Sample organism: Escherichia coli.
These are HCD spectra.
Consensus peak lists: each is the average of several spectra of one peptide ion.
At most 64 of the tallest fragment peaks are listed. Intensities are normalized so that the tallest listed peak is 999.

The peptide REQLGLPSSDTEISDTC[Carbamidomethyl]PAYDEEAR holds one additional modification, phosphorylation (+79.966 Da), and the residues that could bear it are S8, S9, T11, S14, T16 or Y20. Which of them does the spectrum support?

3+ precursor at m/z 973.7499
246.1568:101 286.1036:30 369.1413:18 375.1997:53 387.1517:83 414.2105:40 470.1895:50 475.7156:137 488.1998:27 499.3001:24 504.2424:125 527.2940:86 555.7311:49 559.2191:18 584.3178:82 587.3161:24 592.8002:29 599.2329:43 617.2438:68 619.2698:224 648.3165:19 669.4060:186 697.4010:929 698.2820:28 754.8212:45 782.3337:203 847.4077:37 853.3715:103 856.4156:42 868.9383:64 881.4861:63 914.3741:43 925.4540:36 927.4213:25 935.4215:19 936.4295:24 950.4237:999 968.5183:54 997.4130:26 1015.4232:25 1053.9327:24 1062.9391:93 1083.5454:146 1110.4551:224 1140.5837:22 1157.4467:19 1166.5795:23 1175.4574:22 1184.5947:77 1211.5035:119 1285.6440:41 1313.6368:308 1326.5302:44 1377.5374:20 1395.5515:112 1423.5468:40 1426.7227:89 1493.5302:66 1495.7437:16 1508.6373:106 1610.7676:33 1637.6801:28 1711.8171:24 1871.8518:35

The answer is S14, corresponding to REQLGLPSSDTEIS[Phospho]DTC[Carbamidomethyl]PAYDEEAR. The evidence from y10 at 1211.5035 and y11 at 1326.5302 fits S14 and not T16. A modification at S14 accounts for b11 at 1184.5947, b12 at 1313.6368 and b13 at 1426.7227, whereas one at T11 does not. The signal assigned to b10 at 1083.5454, b12 at 1313.6368 and b13 at 1426.7227 is compatible with S14 and not with S9.

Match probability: 99%
Fragment assignments:
m/z 246.1568: y2
m/z 375.1997: y3
m/z 387.1517: int(PSSD)
m/z 414.2105: b3
m/z 475.7156: y8^2
m/z 488.1998: int(PSSDT)
m/z 499.3001: a4
m/z 504.2424: y4
m/z 527.2940: b4
m/z 555.7311: y9^2
m/z 584.3178: b5
m/z 592.8002: b11^2
m/z 617.2438: int(PSSDTE)
m/z 619.2698: y5
m/z 648.3165: b12-H2O^2
m/z 669.4060: a6
m/z 697.4010: b6
m/z 698.2820: y12-H3PO4^2
m/z 754.8212: y13-H3PO4^2
m/z 782.3337: y6
m/z 853.3715: y7
m/z 856.4156: b16-H3PO4^2
m/z 881.4861: b8
m/z 936.4295: b17-H3PO4^2
m/z 950.4237: y8
m/z 968.5183: b9
m/z 1062.9391: y19-H3PO4^2
m/z 1083.5454: b10
m/z 1110.4551: y9
m/z 1166.5795: b11-H2O
m/z 1184.5947: b11
m/z 1211.5035: y10
m/z 1285.6440: a12
m/z 1313.6368: b12
m/z 1326.5302: y11
m/z 1395.5515: y12-H3PO4
m/z 1426.7227: b13
m/z 1493.5302: y12
m/z 1495.7437: b14-H3PO4
m/z 1508.6373: y13-H3PO4
m/z 1610.7676: b15-H3PO4
m/z 1637.6801: y14-H3PO4
m/z 1711.8171: b16-H3PO4
m/z 1871.8518: b17-H3PO4